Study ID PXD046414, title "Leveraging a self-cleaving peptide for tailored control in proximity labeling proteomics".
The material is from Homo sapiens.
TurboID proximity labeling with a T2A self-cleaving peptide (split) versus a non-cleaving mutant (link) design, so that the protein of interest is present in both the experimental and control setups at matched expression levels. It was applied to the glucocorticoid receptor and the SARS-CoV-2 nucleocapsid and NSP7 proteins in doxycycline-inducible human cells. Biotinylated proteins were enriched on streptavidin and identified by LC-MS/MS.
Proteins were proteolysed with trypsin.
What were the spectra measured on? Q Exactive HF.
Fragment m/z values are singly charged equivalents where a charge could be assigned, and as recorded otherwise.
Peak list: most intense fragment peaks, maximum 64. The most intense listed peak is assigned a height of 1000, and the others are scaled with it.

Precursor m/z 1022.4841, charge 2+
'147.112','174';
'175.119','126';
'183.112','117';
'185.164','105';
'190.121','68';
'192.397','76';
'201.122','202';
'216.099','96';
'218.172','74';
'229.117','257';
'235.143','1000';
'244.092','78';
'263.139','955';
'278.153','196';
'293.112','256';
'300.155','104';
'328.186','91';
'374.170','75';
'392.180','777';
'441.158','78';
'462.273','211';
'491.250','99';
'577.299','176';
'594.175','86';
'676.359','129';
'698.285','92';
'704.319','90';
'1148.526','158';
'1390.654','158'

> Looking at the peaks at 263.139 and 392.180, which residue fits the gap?
With a residue mass of 129.043, glutamate (E) matches the gap of 129.041.

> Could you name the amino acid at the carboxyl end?
K, that is, lysine.

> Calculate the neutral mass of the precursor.
2042.954 Da. Working: subtract the proton mass 1.00728 from the m/z, then multiply by 2.

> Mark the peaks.
y1+ +K at 147.112, y2+ +M at 278.153, y4+ +AL at 462.273, y5+ +D at 577.299, y10+ at 1148.526, y12+ +EI at 1390.654, b2+ +YV at 263.139, b3+ +E at 392.180, b4+ +V at 491.250, b3-H2O+ at 374.170, a2+ at 235.143, int. VE-CO at 201.122, int. NE-CO at 216.099, int. VE at 229.117, int. NE at 244.092, int. YE at 293.112, int. DAL at 300.155, int. VEV at 328.186

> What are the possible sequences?
1. YVEVYEINNEDVDALMK - almost certain, 99%

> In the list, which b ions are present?
b2, b3 and b4.

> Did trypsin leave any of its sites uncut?
No missed cleavages.

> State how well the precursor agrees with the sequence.
Against the calculated m/z of 1022.4826, the error is +1.5 ppm.

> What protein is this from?
G-rich sequence factor 1 (GRSF1, Q12849), residues 221 to 237.